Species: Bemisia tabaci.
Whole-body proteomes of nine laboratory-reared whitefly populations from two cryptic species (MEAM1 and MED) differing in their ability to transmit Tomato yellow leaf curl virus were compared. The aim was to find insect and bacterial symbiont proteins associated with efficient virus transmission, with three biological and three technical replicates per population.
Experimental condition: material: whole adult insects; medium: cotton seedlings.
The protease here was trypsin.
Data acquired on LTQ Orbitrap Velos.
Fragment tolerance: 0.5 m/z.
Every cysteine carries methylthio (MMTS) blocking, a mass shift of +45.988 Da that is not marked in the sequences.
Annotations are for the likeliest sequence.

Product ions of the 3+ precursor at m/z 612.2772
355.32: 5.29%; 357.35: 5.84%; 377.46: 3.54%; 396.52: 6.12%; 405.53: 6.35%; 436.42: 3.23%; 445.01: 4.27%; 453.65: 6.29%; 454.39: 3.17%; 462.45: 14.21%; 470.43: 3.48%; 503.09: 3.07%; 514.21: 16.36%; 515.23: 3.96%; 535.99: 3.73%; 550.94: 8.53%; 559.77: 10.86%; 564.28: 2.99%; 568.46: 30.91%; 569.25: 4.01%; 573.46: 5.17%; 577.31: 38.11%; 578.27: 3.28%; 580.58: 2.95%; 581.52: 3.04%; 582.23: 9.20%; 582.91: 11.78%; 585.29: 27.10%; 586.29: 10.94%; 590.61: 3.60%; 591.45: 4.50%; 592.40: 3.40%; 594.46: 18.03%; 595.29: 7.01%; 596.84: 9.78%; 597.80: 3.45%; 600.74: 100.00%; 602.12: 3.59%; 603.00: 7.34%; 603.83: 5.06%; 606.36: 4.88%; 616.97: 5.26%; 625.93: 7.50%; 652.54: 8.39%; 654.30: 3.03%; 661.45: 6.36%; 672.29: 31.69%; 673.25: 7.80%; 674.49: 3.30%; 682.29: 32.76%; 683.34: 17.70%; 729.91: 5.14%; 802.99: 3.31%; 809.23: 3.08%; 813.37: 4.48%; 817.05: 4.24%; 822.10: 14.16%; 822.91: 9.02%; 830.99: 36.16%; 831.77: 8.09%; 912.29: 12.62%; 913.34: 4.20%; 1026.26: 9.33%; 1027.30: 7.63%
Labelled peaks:
y(4) 514.21
y(5) 585.29
y(6) 672.29
y(8)^2 462.45
y(10)^2 577.31
y(14)^3 550.94
b(6) 682.29
b(8) 912.29
b(10)^2 582.23
b(12)^2 661.45
b(13)^2 729.91
b(15)^2 830.99
y(10)-H2O^2 568.46
b(12)-H2O^2 652.54
b(15)-H2O^2 822.10
y(4) 13C 515.23
y(5) 13C 586.29
y(6) 13C 673.25
b(8) 13C 913.34
Assignment: ANQRPDTENHSAHSDR (prob. 99%)
Error: -0.3 ppm; Explained intensity: 47%; Bonds covered: 8 of 15; Order taken from the database: A1-N2, Q3-D6, T7-E8, N9-H10, S14-D15